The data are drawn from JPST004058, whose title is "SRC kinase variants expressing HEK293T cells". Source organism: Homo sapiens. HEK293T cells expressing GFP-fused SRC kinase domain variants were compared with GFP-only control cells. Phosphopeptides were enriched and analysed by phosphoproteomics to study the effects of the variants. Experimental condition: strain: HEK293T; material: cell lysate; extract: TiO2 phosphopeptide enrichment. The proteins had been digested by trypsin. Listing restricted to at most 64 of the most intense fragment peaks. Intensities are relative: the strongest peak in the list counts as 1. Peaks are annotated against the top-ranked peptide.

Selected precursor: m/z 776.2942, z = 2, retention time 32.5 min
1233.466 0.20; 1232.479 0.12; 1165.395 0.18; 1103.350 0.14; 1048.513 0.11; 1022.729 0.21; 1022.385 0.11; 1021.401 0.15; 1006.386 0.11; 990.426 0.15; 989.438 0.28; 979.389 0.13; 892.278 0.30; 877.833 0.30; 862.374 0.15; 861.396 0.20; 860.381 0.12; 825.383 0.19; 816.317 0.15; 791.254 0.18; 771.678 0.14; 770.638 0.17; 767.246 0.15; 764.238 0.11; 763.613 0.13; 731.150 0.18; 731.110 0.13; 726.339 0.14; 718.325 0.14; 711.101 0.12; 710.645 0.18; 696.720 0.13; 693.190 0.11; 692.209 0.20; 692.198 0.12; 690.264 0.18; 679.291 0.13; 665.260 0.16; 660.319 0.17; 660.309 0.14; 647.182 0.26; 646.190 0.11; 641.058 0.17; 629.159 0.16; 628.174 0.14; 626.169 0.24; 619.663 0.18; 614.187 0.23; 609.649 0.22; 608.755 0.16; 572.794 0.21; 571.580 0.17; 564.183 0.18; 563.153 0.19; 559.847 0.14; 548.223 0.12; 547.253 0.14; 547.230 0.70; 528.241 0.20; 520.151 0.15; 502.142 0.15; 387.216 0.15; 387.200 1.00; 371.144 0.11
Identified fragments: 387.200 = y3, 502.142 = internal FY(ph)E-18, 520.151 = internal FY(ph)E, 547.230 = y4, 563.153 = b4, 660.309 = y5, 692.198 = b5, 892.278 = b7, 989.438 = y8, 1165.395 = b9, 1232.479 = y9
Sequence: DGFY(ph)EAELC(cam)PDR (confident)
PTMs: phosphorylation on Y4 and carbamidomethylation on C9
Error: -0.7 ppm
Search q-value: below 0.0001
From protein: Transcription factor p65 (RELA, Q04206)
Organism: Homo sapiens
Observed mass: 1550.574 Da
Residues whose order the peaks leave open: D1-F3, A6-E7, P10-R12